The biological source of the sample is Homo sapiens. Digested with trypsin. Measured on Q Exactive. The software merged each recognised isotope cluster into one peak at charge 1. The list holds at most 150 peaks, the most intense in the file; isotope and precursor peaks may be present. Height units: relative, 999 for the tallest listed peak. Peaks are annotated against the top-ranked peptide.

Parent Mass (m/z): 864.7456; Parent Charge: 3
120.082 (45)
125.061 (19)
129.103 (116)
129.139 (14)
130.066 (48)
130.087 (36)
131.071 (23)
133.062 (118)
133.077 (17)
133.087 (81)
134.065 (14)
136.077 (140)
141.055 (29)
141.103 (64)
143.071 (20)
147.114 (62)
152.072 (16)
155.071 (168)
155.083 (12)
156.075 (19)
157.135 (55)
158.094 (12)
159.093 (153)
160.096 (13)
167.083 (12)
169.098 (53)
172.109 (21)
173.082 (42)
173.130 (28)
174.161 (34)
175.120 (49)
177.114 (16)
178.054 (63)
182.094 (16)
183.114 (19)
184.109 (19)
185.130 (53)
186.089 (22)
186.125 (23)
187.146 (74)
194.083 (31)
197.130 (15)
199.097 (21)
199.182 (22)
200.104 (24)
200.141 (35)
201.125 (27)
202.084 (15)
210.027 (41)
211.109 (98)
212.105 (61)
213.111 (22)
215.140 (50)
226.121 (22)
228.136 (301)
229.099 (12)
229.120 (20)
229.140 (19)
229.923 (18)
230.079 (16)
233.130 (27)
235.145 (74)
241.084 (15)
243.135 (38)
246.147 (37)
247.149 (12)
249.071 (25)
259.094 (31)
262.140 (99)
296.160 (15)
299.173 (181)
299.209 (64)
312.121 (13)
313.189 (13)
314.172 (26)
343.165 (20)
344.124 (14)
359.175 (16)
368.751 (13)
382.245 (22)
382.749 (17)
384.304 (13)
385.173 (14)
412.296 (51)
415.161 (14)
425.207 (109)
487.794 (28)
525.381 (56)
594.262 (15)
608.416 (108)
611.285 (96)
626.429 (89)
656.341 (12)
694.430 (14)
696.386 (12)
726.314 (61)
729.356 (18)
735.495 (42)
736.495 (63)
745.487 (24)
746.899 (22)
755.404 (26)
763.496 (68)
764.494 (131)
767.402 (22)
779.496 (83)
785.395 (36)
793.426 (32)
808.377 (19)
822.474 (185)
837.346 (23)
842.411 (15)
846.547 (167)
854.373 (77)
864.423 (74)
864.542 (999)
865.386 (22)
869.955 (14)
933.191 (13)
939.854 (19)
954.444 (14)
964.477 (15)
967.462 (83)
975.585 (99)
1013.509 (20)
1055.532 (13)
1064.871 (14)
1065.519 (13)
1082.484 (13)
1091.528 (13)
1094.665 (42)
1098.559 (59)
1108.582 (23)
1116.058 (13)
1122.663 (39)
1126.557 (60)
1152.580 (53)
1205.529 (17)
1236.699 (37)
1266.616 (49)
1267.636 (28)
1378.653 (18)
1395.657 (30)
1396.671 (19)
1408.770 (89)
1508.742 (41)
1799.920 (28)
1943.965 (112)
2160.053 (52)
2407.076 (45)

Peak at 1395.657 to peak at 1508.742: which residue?
The residue matching the gap of 113.085 is leucine or isoleucine (L/I), residue mass 113.084.

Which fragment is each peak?
147.114: y(1) +K
262.140: y(2) +D
425.207: y(3) +Y
611.285: y(4) +W
726.314: y(5) +D
854.373: y(6) +Q
967.462: y(7) +I
1152.580: y(8) +K(cam)
1266.616: y(9) +N
1395.657: y(10) +E
1508.742: y(11) +L
228.136: b(2) +VQ
299.173: b(3) +A
129.103: y(1)-H2O
130.087: y(1)-NH3
594.262: y(4)-NH3
837.346: y(6)-NH3
1378.653: y(10)-NH3
1082.484: y(17)-NH3 2+
211.109: b(2)-NH3
200.141: a(2)
296.160: ALE-H2O internal
313.189: QAL internal
314.172: ALE internal
343.165: NDL internal
344.124: NND internal
415.161: ANND internal
136.077: immonium Y
159.093: immonium W
160.096: immonium W M+1
229.140: b(2) M+1
1396.671: y(10) M+1

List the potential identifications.
#1 VQALEEANNDLENK(cam)IQDWYDK [0.90]

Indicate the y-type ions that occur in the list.
y1, y2, y3, y4, y5, y6, y7, y8, y9, y10 and y11.

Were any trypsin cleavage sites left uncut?
Zero.

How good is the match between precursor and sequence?
We calculate m/z 864.7453, so the error is +0.4 ppm.

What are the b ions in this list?
b2 and b3.